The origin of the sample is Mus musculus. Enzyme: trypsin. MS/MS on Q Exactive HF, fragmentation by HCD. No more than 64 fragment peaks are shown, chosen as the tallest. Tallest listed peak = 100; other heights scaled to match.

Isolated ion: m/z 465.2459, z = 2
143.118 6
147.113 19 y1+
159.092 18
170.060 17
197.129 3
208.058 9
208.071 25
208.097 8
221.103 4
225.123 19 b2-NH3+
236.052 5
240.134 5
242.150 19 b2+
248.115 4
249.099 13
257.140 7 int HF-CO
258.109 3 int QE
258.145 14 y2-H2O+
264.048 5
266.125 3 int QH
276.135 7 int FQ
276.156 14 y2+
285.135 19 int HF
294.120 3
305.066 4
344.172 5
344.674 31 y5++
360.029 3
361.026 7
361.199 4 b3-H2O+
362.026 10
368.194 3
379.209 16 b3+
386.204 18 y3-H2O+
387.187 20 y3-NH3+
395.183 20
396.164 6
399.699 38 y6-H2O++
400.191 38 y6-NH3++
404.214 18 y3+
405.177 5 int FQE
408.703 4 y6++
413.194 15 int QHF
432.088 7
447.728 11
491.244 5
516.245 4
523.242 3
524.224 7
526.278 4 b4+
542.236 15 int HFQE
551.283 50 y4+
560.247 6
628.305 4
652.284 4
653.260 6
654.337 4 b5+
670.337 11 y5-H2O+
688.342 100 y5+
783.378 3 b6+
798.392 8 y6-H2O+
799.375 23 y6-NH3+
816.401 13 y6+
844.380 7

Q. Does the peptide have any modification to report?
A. No, nothing to report.

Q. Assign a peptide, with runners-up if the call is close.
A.
1. IQHFQEK | secure

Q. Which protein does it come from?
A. Amyloid-beta precursor protein (App, P12023), residues 432 to 438.

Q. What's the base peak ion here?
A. m/z 688.342 represents y5+, namely the last 5 residues (HFQEK), charge 1+.

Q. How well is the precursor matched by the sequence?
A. The m/z should be 465.2456 in theory, so the error is +0.6 ppm.